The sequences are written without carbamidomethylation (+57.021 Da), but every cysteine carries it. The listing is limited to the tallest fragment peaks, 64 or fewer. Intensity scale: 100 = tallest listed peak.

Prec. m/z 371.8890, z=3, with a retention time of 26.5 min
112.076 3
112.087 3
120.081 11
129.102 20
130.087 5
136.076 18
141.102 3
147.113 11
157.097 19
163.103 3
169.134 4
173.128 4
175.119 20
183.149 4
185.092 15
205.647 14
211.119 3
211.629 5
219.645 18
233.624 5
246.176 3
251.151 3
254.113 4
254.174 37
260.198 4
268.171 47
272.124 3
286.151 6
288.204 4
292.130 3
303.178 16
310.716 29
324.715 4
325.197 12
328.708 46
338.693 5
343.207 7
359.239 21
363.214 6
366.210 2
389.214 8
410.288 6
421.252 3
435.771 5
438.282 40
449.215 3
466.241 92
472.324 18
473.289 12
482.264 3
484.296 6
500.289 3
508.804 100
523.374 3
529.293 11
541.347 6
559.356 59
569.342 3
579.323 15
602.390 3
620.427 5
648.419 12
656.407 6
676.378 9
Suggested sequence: PARLPIYQR
Chance of being right: 99%
Not ruled out: none
Calculated mass: 1112.6455 Da | Precursor mass error: -0.3 ppm | Bonds covered: 8 of 8 | Residues whose order the peaks leave open: none
Peaks accounted for:
- 112.09: imm(R-NH3)
- 136.08: imm(Y)
- 141.10: a2+
- 163.10: b3++
- 175.12: y1+
- 219.65: b4++
- 233.62: y3++
- 268.17: b5++
- 286.15: y2-NH3+
- 292.13: int YQ
- 303.18: y2+
- 324.72: b6++
- 325.20: b3+
- 338.69: y5++
- 366.21: prec-NH3+++
- 410.29: a4+
- 421.25: b4-NH3+
- 438.28: b4+
- 449.22: y3-NH3+
- 466.24: y3+
- 473.29: y7++
- 500.29: y8-NH3++
- 508.80: y8++
- 579.32: y4+
- 620.43: a6+
- 648.42: b6+
- 676.38: y5+

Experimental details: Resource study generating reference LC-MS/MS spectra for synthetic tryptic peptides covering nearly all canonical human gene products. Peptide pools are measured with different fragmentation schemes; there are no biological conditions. Precursor fragmentation: HCD. Origin: chemical peptide synthesis.